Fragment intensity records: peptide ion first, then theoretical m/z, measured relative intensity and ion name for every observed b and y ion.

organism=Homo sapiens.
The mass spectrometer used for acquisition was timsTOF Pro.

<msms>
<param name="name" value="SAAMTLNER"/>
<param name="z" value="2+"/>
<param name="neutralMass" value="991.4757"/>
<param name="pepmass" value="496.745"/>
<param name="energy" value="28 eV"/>
<x>230.114 304.162 361.154 418.204 462.202 531.289 632.336 763.377 818.371 834.414 905.451</x>
<intensity>33 33 31 36 23 43 100 84 7 35 11</intensity>
<annotation>"b3+" "y2+" "b4+" "y3+" "b5+" "y4+" "y5+" "y6+" "b8+" "y7+" "y8+"</annotation>
</msms>

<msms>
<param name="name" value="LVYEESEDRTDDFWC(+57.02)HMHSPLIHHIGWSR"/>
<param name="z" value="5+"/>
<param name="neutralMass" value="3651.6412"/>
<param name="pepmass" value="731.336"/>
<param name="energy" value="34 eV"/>
<x>213.160 376.223 378.201 446.730 448.230 503.272 505.252 505.266 559.815 608.341 618.336 634.308 651.857 669.296 755.395 785.907 800.344 854.436 892.454 934.451 1005.538 1107.449 1118.622 1215.675 1219.494 1268.021</x>
<intensity>64 45 96 76 58 21 100 88 42 71 93 32 93 57 85 73 63 51 40 43 8 45 57 40 46 21</intensity>
<annotation>"b2+" "b3+" "y6++" "y7++" "y3+" "y8++" "y4+" "b4+" "y9++" "y10++" "y5+" "b5+" "y11++" "b11++" "y6+" "y13++" "b13++" "y14++" "y7+" "y15++" "y8+" "b17++" "y9+" "y10+" "b19++" "b20++"</annotation>
</msms>

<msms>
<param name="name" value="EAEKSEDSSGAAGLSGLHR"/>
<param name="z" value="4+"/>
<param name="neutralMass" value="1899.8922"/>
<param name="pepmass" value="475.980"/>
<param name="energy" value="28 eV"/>
<x>312.178 341.703 370.214 395.167 425.262 482.283 545.257 569.315 674.299 682.399 739.421 810.458 881.495 938.517 1025.549</x>
<intensity>53 57 63 35 42 91 35 100 15 31 67 32 27 25 24</intensity>
<annotation>"y2+" "y6++" "y7++" "b7++" "y3+" "y4+" "b5+" "y5+" "b6+" "y6+" "y7+" "y8+" "y9+" "y10+" "y11+"</annotation>
</msms>

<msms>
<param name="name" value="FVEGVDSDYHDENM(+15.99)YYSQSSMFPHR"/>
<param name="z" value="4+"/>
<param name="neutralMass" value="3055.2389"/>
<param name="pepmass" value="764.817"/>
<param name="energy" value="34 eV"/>
<x>247.144 312.178 376.187 409.231 433.208 532.277 538.751 556.299 647.304 687.340 754.302 774.372 827.820 849.362 861.404 909.352 989.462 1076.494 1239.557</x>
<intensity>89 70 33 100 37 13 66 45 48 56 27 33 42 28 91 69 53 6 47</intensity>
<annotation>"b2+" "y2+" "b3+" "y3+" "b4+" "b5+" "y9++" "y4+" "b6+" "y5+" "b13++" "y6+" "b14++" "b8+" "y7+" "b15++" "y8+" "y9+" "y10+"</annotation>
</msms>

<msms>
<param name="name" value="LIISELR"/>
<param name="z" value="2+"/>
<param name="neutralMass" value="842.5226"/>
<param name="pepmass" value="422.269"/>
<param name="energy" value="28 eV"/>
<x>227.175 288.203 340.259 417.246 504.278 556.334 617.362 730.446</x>
<intensity>7 18 20 12 54 12 100 20</intensity>
<annotation>"b2+" "y2+" "b3+" "y3+" "y4+" "b5+" "y5+" "y6+"</annotation>
</msms>

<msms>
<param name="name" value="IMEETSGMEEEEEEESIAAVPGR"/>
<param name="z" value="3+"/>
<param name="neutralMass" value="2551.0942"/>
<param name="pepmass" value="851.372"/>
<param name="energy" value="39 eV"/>
<x>245.132 329.193 374.174 428.262 450.251 499.299 503.217 570.336 604.265 683.420 691.297 748.318 770.452 879.359 899.495 1008.401 1028.537 1137.444 1286.622</x>
<intensity>47 68 13 44 42 100 44 88 29 58 22 31 37 44 24 36 40 35 12</intensity>
<annotation>"b2+" "y3+" "b3+" "y4+" "y9++" "y5+" "b4+" "y6+" "b5+" "y7+" "b6+" "b7+" "y8+" "b8+" "y9+" "b9+" "y10+" "b10+" "y12+"</annotation>
</msms>

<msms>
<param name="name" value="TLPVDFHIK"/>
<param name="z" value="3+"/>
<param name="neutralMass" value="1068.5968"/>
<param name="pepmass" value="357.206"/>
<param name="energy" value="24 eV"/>
<x>260.197 397.256 544.324 659.351 758.420 855.472</x>
<intensity>44 79 62 62 76 100</intensity>
<annotation>"y2+" "y3+" "y4+" "y5+" "y6+" "y7+"</annotation>
</msms>

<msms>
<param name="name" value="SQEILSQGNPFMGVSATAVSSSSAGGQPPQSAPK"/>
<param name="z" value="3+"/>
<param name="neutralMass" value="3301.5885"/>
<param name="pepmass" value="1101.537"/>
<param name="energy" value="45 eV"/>
<x>244.166 315.203 345.140 402.235 458.225 571.309 627.346 658.341 724.399 786.399 843.421 852.457 907.948 909.479 957.464 957.482 966.500 1037.537 1124.569 1125.047 1211.601 1230.595 1259.106 1298.634 1332.625</x>
<intensity>23 67 24 26 58 59 32 23 100 23 42 36 44 28 29 17 31 26 22 42 26 33 42 23 52</intensity>
<annotation>"y2+" "y3+" "b3+" "y4+" "b4+" "b5+" "y6+" "b6+" "y7+" "b7+" "b8+" "y8+" "y20++" "y9+" "b9+" "y21++" "y10+" "y11+" "y12+" "y24++" "y13+" "y26++" "y27++" "y14+" "b12+"</annotation>
</msms>

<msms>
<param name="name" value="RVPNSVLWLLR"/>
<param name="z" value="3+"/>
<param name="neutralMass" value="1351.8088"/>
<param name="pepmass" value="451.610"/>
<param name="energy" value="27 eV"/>
<x>401.287 467.272 476.772 554.305 587.366 653.373 700.450 766.457 952.536</x>
<intensity>100 76 65 50 55 41 48 60 24</intensity>
<annotation>"y3+" "b4+" "b8++" "b5+" "y4+" "b6+" "y5+" "b7+" "b8+"</annotation>
</msms>

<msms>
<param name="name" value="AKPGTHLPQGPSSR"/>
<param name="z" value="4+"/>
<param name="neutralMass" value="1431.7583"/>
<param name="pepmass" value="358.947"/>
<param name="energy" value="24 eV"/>
<x>262.151 349.183 353.206 446.236 494.272 503.257 705.404 728.369 841.453</x>
<intensity>90 71 100 82 9 78 71 9 24</intensity>
<annotation>"y2+" "y3+" "b7++" "y4+" "b10++" "y5+" "b7+" "y7+" "y8+"</annotation>
</msms>

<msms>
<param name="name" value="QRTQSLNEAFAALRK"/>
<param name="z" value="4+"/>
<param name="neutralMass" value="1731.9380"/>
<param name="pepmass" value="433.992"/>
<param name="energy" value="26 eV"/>
<x>353.224 386.215 388.742 416.298 487.335 514.273 558.372 566.827 601.305 610.343 705.441 714.389 776.478 828.432 905.520 957.475 1019.563</x>
<intensity>46 54 13 11 60 33 100 22 43 31 40 39 25 13 23 23 19</intensity>
<annotation>"y6++" "b3+" "y7++" "y3+" "y4+" "b4+" "y5+" "y10++" "b5+" "y11++" "y6+" "b6+" "y7+" "b7+" "y8+" "b8+" "y9+"</annotation>
</msms>

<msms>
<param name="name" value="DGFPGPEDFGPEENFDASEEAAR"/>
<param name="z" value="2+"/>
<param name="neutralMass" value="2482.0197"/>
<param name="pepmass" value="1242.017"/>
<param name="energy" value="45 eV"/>
<x>446.236 662.310 733.348 815.321 848.374 962.389 1019.411 1109.486 1238.528 1464.624 1521.645</x>
<intensity>53 80 35 77 100 65 66 62 56 11 61</intensity>
<annotation>"y4+" "y6+" "y7+" "b8+" "y8+" "b9+" "b10+" "y10+" "y11+" "y13+" "y14+"</annotation>
</msms>

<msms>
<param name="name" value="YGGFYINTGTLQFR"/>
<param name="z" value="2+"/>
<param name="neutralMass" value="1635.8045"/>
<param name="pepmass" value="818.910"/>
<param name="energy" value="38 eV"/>
<x>278.114 322.187 425.182 563.330 588.245 664.378 701.329 721.399 815.372 822.447 936.490 973.441 1049.574 1074.489 1212.637</x>
<intensity>40 39 33 72 29 47 67 26 21 31 100 38 52 25 6</intensity>
<annotation>"b3+" "y2+" "b4+" "y4+" "b5+" "y5+" "b6+" "y6+" "b7+" "y7+" "y8+" "b9+" "y9+" "b10+" "y10+"</annotation>
</msms>

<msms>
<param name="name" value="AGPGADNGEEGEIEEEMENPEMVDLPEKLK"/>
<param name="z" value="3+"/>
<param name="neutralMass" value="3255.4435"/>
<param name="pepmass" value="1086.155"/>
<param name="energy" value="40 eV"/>
<x>260.197 354.177 388.292 469.204 583.247 614.387 640.269 649.855 706.876 727.471 771.398 842.498 898.354 901.439 1072.607 1084.418 1087.024 1197.502 1584.630</x>
<intensity>60 100 42 72 76 38 62 98 74 41 58 18 35 44 51 57 86 54 26</intensity>
<annotation>"y2+" "b5+" "y3+" "b6+" "b7+" "y5+" "b8+" "y11++" "y12++" "y6+" "y13++" "y7+" "b10+" "y15++" "y9+" "b12+" "y18++" "b13+" "b16+"</annotation>
</msms>